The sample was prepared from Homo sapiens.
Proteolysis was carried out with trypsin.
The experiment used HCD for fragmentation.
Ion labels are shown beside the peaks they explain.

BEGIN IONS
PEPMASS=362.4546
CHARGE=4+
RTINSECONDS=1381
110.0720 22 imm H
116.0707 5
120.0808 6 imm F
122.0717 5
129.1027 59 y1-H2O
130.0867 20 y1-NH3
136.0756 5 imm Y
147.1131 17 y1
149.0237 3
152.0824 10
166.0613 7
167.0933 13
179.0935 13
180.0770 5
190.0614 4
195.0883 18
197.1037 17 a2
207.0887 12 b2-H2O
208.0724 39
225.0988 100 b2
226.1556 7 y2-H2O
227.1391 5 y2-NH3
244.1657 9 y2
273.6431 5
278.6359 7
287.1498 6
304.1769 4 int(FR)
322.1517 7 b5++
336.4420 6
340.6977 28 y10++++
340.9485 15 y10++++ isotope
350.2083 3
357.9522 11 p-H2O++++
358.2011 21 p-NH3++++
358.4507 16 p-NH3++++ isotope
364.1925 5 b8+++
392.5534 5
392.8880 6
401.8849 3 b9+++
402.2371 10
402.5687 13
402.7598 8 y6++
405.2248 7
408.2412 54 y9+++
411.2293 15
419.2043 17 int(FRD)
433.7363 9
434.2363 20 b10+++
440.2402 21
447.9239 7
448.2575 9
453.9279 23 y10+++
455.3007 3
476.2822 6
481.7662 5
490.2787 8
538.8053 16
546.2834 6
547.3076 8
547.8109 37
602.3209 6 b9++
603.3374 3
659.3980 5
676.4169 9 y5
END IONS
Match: SHFRDKYRLPK
Assignment confidence: very high, 99%
PTMs: none | Formula: C66H103N21O16 | Intensity explained: 60% | Backbone bonds with an ion: 7 of 10 | Protein match: Complexin-3 (CPLX3, Q8WVH0) | Location: 74-84 | Protein's organism: Homo sapiens | Observed mass: 1445.789 Da